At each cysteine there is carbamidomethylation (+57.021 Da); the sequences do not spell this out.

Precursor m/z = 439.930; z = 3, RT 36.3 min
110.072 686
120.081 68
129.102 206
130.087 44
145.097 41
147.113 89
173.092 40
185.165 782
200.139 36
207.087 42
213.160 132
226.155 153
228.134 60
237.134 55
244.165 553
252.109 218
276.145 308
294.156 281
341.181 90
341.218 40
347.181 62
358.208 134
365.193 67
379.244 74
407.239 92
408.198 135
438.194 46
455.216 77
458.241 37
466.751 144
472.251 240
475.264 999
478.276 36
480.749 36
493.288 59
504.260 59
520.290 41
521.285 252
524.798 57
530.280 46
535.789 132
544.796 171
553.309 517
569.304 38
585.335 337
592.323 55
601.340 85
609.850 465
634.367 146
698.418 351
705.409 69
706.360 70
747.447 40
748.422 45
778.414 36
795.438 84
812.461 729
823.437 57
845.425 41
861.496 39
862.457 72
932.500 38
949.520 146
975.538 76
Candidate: VLGVHNLLNNPK - fairly high, 90%
Elemental formula: C59H100N18O16
Share of listed intensity explained: 79%
Bond coverage: 11 of 11
Observed mass: 1316.768 Da
Residues whose order the peaks leave open: none
Peak assignments:
147.11  y1
244.17  y2
358.21  y3
472.25  y4
585.34  y5
698.42  y6
812.46  y7
949.52  y8
475.26  y8++
524.80  y9++
553.31  y10++
609.85  y11++
213.16  b2
129.10  y1-H2O
130.09  y1-NH3
226.16  y2-H2O
341.18  y3-NH3
795.44  y7-NH3
932.50  y8-NH3
466.75  y8-NH3++
544.80  y10-NH3++
601.34  y11-NH3++
185.17  a2
200.14  internal NL-CO
228.13  internal NL
237.13  internal VH
252.11  internal HN
294.16  internal GVH
341.22  internal NLL
365.19  internal HNL
407.24  internal LGVH
408.20  internal GVHN
478.28  internal HNLL
110.07  H immonium

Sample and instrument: The sample was taken from Homo sapiens. Acquired with HCD fragmentation.